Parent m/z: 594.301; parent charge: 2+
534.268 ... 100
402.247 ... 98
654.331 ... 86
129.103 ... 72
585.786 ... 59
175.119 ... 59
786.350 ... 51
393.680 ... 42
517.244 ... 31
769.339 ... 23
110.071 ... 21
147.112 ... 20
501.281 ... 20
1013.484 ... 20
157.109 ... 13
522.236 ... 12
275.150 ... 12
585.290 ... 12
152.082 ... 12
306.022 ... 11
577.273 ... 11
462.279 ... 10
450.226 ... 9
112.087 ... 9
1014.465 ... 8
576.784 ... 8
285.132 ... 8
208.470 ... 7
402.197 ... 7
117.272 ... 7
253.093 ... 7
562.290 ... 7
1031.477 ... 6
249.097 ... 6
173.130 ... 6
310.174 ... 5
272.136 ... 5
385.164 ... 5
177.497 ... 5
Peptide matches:
1) RYVDHDLNR - confident, 99%
Chemical formula: C50H78N18O16
Monoisotopic mass: 1186.5843 Da
Protein match: N-acyl-aromatic-L-amino acid amidohydrolase (carboxylate-forming) (ACY3, Q96HD9)
Observed mass: 1186.587 Da
Order not shown by the fragments: R1-D4, H5-D6
Ions assigned:
534.268 ... 100 <b4>
402.247 ... 98 <y3>
654.331 ... 86 <y5>
129.103 ... 72 <?>
585.786 ... 59 <p-NH3 2+>
175.119 ... 59 <y1>
786.350 ... 51 <b6>
393.680 ... 42 <b6 2+>
517.244 ... 31 <b4-NH3>
769.339 ... 23 <?>
110.071 ... 21 <immonium H>
147.112 ... 20 <?>
501.281 ... 20 <?>
1013.484 ... 20 <b8>
157.109 ... 13 <y1-H2O>
522.236 ... 12 <?>
275.150 ... 12 <?>
585.290 ... 12 <p-H2O 2+>
152.082 ... 12 <?>
306.022 ... 11 <?>
577.273 ... 11 <?>
462.279 ... 10 <?>
450.226 ... 9 <b7 2+>
112.087 ... 9 <immonium R-NH3>
1014.465 ... 8 <y8-NH3>
576.784 ... 8 <?>
285.132 ... 8 <?>
208.470 ... 7 <?>
402.197 ... 7 <?>
117.272 ... 7 <?>
253.093 ... 7 <int(DH)>
562.290 ... 7 <?>
1031.477 ... 6 <?>
249.097 ... 6 <?>
173.130 ... 6 <?>
310.174 ... 5 <?>
272.136 ... 5 <y2-NH3>
385.164 ... 5 <b6-NH3 2+>
177.497 ... 5 <?>

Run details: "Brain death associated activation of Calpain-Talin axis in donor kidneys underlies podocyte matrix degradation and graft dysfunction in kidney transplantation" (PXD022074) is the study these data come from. The material is from Homo sapiens. The sample: run type: fraction series; material: kidney cortex biopsy, pooled; fraction: gel slice 16. Cleavage enzyme: trypsin. Run on Q Exactive HF.